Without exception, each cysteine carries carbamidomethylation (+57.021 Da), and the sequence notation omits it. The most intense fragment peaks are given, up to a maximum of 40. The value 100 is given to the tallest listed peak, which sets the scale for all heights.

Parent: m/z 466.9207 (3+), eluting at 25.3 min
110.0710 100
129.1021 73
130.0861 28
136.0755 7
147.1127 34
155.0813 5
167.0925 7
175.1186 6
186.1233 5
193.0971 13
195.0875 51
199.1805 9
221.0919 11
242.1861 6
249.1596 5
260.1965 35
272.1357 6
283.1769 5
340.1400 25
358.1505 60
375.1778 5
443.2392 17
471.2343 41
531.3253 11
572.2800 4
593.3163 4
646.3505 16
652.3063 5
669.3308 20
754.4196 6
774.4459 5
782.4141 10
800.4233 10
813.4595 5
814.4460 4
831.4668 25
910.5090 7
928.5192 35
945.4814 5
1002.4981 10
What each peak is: 147.1127 y1 +K, 260.1965 y2 +L, 531.3253 y4 +RD, 646.3505 y5 +N(deam), 774.4459 y6 +K, 831.4668 y7 +G, 928.5192 y8 +P, 195.0875 b2 +HG, 358.1505 b3 +Y, 471.2343 b4 +I, 129.1021 y1-H2O, 130.0861 y1-NH3, 242.1861 y2-H2O, 813.4595 y7-H2O, 814.4460 y7-NH3, 910.5090 y8-H2O, 340.1400 b3-H2O, 167.0925 a2, 443.2392 a4, 155.0813 int PG, 186.1233 int GK, 193.0971 int GY-CO, 221.0919 int GY, 272.1357 int N(deam)R, 283.1769 int PGK, 669.3308 int PGKN(deam)RD, 110.0710 imm(H), 136.0755 imm(Y)
Call: HGYIPGKN(deam)RDLK
Conf.: secure
Close rivals: none
Bonds covered: 9 of 11
Protein: Coronin-1C (CORO1C, Q9ULV4)
Precursor neutral mass: 1397.740 Da

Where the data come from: Sample origin: Homo sapiens. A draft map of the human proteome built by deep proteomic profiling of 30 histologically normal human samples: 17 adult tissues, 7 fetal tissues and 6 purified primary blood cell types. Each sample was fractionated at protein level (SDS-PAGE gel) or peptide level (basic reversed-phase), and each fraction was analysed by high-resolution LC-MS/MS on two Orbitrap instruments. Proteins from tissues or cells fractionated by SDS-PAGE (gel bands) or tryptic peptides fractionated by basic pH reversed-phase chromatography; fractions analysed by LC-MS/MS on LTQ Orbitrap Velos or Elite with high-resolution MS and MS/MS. Sample details: clinical group: histologically normal; time: adult; material: rectum; extract: basic reversed-phase peptide fractionation; method: basic reversed-phase fractionation, LTQ Orbitrap Elite; fraction: 21. Proteins were digested with trypsin. Tandem mass spectra were obtained by HCD.